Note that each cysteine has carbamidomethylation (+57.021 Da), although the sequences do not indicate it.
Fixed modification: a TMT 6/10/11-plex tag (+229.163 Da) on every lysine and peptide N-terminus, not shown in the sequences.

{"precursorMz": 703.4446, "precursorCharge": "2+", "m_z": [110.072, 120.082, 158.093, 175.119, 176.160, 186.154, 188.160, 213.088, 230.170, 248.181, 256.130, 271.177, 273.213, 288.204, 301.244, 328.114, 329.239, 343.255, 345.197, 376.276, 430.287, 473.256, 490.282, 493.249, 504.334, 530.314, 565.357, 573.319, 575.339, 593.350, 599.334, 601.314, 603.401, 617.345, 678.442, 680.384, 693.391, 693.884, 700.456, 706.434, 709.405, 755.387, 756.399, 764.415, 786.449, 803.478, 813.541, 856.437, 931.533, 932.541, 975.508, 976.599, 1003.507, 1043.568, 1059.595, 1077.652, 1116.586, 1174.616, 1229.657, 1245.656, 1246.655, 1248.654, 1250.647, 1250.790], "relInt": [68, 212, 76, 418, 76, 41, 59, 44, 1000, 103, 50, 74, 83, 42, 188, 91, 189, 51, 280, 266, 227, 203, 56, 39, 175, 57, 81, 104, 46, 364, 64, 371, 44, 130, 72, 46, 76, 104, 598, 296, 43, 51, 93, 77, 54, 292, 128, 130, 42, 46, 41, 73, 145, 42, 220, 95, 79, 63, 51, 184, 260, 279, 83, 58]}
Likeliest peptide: VTYLPVQK (high, 99%)
Modified residues: only the fixed ones
Calculated mass: 1404.8746 Da
Mass error: +0.0 ppm
Intensity explained: 42%
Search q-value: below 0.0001
From protein: Cysteine desulfurase (Nfs1, Q99P39)
Protein's organism: Rattus norvegicus
Explained peaks: {"cleaved tag": 230.170, "a1": 301.244, "b1": 329.239, "y1": 376.276, "b2": 430.287, "y2": 504.334, "a3": 565.357, "b3-H2O": 575.339, "b3": 593.350, "y3": 603.401, "a4": 678.442, "y4": 700.456, "b4": 706.434, "y5": 813.541, "y6": 976.599, "y7": 1077.652}

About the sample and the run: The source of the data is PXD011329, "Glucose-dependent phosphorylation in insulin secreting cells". The sample analysed here came from Rattus norvegicus. The sample was digested using trypsin. MS used: LTQ Orbitrap Elite.